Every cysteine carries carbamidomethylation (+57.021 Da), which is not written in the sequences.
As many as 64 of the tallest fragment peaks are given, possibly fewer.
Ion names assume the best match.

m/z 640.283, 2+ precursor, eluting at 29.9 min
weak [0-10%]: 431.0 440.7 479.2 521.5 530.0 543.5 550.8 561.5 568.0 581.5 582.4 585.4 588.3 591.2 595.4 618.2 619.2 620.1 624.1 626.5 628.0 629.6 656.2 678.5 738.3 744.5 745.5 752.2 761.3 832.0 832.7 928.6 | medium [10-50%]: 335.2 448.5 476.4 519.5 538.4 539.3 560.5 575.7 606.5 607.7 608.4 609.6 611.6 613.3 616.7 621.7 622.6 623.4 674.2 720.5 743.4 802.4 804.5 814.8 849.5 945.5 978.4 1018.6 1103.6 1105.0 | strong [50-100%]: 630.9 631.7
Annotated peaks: 335.2: y2+, 448.5: y3+, 519.5: y4+, 606.5: y5+, 720.5: y6+, 849.5: y7+, 978.4: y8+, 539.3: y9++, 560.5: b5+, 674.2: b6+, 761.3: b7+, 945.5: b9+, 588.3: y5-H2O+, 743.4: b7-H2O+, 928.6: b9-NH3+, 630.9: prec-H2O++, 561.5: b5+ iso1
Shortlist:
#1 SDVEENSALCR	almost certain
PTMs: only the fixed ones | Theoretical neutral mass: 1278.5510 Da | Share of listed intensity explained: 40% | Bond coverage: 8 of 10 | Neutral mass: 1278.551 Da | Order not fixed by the main ion series: S1-D2, C10-R11

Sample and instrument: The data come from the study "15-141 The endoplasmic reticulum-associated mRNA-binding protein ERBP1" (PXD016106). Sample species: Trypanosoma brucei. Sample details: material: bloodstream-form cells, affinity-purified protein complexes; extract: tandem affinity purification eluate. Cleavage enzyme: trypsin. Fragmentation: CID; instrument: LTQ Orbitrap. MS2 resolution: low (0.5 m/z tolerance).